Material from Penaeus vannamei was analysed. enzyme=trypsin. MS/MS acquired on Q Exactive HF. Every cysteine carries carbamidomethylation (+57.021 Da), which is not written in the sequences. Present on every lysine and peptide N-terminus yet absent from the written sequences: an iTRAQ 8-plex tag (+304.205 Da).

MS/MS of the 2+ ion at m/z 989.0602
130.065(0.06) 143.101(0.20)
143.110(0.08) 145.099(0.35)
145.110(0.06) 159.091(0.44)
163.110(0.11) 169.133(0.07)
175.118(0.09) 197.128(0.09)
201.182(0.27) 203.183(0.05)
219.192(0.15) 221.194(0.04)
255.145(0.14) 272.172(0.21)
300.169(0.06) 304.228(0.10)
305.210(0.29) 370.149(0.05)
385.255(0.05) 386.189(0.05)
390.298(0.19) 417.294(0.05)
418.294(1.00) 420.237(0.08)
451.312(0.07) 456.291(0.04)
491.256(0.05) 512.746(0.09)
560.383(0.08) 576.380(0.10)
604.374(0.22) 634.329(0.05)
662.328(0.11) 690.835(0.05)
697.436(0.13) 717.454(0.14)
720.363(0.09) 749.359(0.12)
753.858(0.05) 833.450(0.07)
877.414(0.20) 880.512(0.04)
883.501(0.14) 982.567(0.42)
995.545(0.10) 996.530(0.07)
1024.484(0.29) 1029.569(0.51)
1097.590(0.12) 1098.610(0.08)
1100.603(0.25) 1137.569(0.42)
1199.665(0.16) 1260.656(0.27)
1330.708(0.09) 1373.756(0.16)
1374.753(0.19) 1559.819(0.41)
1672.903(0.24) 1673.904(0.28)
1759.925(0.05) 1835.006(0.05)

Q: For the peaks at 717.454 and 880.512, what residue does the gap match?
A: The distance between the peaks is 163.058, which fits the residue mass of tyrosine (Y), 163.063.

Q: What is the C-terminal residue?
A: Arginine (R)

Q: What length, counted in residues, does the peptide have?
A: It has 14 residues.

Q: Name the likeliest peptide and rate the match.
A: IWIYDVGEQLALPR
Match probability: 0.99
Other candidates: none in contention

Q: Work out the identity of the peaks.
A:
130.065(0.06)[unassigned] 143.101(0.20)[unassigned]
143.110(0.08)[unassigned] 145.099(0.35)[unassigned]
145.110(0.06)[unassigned] 159.091(0.44)[imm W]
163.110(0.11)[unassigned] 169.133(0.07)[unassigned]
175.118(0.09)[y1] 197.128(0.09)[unassigned]
201.182(0.27)[unassigned] 203.183(0.05)[unassigned]
219.192(0.15)[unassigned] 221.194(0.04)[unassigned]
255.145(0.14)[y2-17] 272.172(0.21)[y2]
300.169(0.06)[internal WI] 304.228(0.10)[unassigned]
305.210(0.29)[cleaved tag] 370.149(0.05)[unassigned]
385.255(0.05)[y3] 386.189(0.05)[unassigned]
390.298(0.19)[a1] 417.294(0.05)[unassigned]
418.294(1.00)[b1] 420.237(0.08)[unassigned]
451.312(0.07)[unassigned] 456.291(0.04)[y4]
491.256(0.05)[unassigned] 512.746(0.09)[unassigned]
560.383(0.08)[unassigned] 576.380(0.10)[a2]
604.374(0.22)[b2] 634.329(0.05)[unassigned]
662.328(0.11)[unassigned] 690.835(0.05)[unassigned]
697.436(0.13)[y6] 717.454(0.14)[b3]
720.363(0.09)[unassigned] 749.359(0.12)[unassigned]
753.858(0.05)[unassigned] 833.450(0.07)[unassigned]
877.414(0.20)[unassigned] 880.512(0.04)[b4]
883.501(0.14)[y8] 982.567(0.42)[y9]
995.545(0.10)[b5] 996.530(0.07)[unassigned]
1024.484(0.29)[unassigned] 1029.569(0.51)[unassigned]
1097.590(0.12)[y10] 1098.610(0.08)[unassigned]
1100.603(0.25)[unassigned] 1137.569(0.42)[unassigned]
1199.665(0.16)[unassigned] 1260.656(0.27)[y11]
1330.708(0.09)[unassigned] 1373.756(0.16)[y12]
1374.753(0.19)[y12 13C] 1559.819(0.41)[y13]
1672.903(0.24)[unassigned] 1673.904(0.28)[unassigned]
1759.925(0.05)[unassigned] 1835.006(0.05)[unassigned]
Another precursor seems to contribute: DVDDQFLWGSGLMVAPVITQGATSR, charge 3, m/z 989.84; its peaks: y5 491.256, b3 634.329, y7 720.363, b4 749.359, y8 833.450, b5 877.414, b6 1024.484, y10 1029.569, y11 1100.603, b7 1137.569, y12 1199.665, y13 1330.708